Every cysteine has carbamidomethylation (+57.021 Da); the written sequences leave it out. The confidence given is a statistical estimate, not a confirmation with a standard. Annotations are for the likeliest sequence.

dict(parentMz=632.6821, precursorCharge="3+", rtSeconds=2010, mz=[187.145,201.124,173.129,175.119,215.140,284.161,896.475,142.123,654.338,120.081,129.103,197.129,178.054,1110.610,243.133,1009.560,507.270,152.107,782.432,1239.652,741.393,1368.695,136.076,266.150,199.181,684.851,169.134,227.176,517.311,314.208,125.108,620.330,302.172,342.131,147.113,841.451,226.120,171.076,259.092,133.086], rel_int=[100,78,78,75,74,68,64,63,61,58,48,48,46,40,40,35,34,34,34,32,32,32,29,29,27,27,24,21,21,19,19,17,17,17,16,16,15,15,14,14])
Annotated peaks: y1 +R = 175.119 | y4 +NFA = 507.270 | y5 +F = 654.338 | y6 +K = 782.432 | y7 +N = 896.475 | y8 +L = 1009.560 | y9 +T = 1110.610 | y10 +E = 1239.652 | y10(2+) = 620.330 | y11 +E = 1368.695 | y11(2+) = 684.851 | y12(2+) +L = 741.393 | y14(2+) +SL = 841.451 | b2 +LT = 215.140 | b3 +S = 302.172 | b2-18 = 197.129 | b3-18 = 284.161 | a2 = 187.145 | int(SL-28) = 173.129 | int(LL-28) = 199.181 | int(SL) = 201.124 | int(LL) = 227.176 | int(LE) = 243.133 | int(EE) = 259.092 | int(SLL) = 314.208 | imm. F = 120.081
Putative peptide: LTSLLEETLNKFNFAR (confident)
Modified residues: none
Calculated monoisotopic mass: 1895.0153 Da
Precursor error: +4.9 ppm
Matched intensity: 75%
Backbone bonds with an ion: 12 of 15
From protein: Nuclear receptor-binding protein (NRBP1, Q9UHY1)
Protein positions: 507-522
Protein's organism: Homo sapiens
Order not shown by the fragments: L1-T2, N13-A15

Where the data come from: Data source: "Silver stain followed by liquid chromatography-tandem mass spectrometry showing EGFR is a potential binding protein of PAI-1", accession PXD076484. The sample under study is from Homo sapiens. Conditions of this sample: strain: Panc-1; material: pancreatic ductal adenocarcinoma cells; treatment: pull-down with bait Flag-PAI-1; extract: anti-Flag immunoprecipitate. Cleaved with trypsin. Measured on Q Exactive Plus (HCD).